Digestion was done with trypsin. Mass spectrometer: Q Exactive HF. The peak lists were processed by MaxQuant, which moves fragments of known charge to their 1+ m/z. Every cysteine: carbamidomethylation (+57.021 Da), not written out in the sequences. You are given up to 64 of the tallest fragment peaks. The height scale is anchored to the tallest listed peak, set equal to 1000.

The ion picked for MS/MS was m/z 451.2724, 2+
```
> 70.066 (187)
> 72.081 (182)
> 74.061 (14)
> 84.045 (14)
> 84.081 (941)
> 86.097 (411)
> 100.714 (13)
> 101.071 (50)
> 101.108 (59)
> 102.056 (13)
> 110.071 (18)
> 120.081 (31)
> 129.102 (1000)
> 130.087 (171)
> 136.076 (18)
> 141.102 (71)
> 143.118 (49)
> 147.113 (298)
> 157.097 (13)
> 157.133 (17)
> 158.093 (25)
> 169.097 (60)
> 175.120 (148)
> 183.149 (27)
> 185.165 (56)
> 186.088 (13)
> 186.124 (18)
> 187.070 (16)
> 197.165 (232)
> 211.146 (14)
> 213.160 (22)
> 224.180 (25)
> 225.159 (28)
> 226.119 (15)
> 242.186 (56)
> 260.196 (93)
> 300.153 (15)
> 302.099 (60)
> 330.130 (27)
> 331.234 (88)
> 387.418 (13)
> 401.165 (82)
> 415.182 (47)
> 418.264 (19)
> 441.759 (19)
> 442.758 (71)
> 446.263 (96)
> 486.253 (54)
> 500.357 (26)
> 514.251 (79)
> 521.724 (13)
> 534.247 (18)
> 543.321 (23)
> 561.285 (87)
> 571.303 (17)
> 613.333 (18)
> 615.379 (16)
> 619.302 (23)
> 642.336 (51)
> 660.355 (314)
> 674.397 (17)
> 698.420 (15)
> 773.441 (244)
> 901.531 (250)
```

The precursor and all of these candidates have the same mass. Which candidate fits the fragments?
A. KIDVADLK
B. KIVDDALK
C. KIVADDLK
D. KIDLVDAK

Answer: B, KIVDDALK. Matching b and y ions: 7 for A, 10 for B, 7 for C and 4 for D.

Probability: 99%
Peak annotations: 147.113 y1; 260.196 y2; 331.234 y3; 446.263 y4; 561.285 y5; 660.355 y6; 773.441 y7; 242.186 b2; 571.303 b5; 642.336 b6; 129.102 y1-H2O; 130.087 y1-NH3; 224.180 b2-H2O; 225.159 b2-NH3; 101.108 a1; 442.758 p-NH3++; 901.531 p; 300.153 internal DAL; 302.099 internal DDA; 330.130 internal VDD; 401.165 internal VDDA; 415.182 internal DDAL; 72.081 V immonium; 84.081 K-NH3 immonium; 86.097 L/I immonium